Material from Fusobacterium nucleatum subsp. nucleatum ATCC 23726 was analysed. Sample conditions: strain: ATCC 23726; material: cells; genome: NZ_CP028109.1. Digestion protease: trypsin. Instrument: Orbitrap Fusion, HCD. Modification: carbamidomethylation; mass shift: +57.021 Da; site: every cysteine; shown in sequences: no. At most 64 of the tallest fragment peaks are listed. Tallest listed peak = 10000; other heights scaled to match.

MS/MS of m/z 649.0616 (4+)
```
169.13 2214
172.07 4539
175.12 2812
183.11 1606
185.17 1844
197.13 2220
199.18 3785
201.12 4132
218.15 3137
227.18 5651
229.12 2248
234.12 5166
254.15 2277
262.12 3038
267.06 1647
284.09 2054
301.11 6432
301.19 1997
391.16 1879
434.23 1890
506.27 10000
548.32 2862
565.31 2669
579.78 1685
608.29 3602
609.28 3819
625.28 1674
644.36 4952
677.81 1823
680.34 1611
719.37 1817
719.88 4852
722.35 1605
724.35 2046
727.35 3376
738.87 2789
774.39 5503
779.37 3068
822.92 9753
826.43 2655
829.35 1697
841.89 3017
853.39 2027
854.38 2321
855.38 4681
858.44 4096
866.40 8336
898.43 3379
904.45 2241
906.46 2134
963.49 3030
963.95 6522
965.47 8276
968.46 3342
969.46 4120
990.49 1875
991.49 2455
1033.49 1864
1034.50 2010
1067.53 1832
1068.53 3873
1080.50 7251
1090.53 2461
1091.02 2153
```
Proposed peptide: NGEIGPVMLGRDHHDVSGTDSPFR
Certainty: 0.99
PTMs: none | Chemical formula: C109H169N35O37S | Monoisotopic mass: 2592.2139 Da | Precursor mass error: +1.3 ppm | Explained intensity: 36% | Bonds covered: 15 of 23 | Source protein: Urocanate hydratase (hutU, D5RDU2) | Protein positions: 530-553 | Taxon: Fusobacterium nucleatum | Measured neutral mass: 2592.217 Da | Order not shown by the fragments: N1-G2, G5-V7, G10-D12, T19-D20, S21-F23
Labelled peaks: {"175.12": "y1", "506.27": "y4", "722.35": "y6", "779.37": "y7", "866.40": "y8", "965.47": "y9", "1080.50": "y10", "609.28": "y11^2+", "677.81": "y12^2+", "841.89": "y15^2+", "898.43": "y16^2+", "963.95": "y17^2+", "727.35": "y20^3+", "172.07": "b2", "301.11": "b3", "284.09": "b3-NH3", "254.15": "int(GPV)"}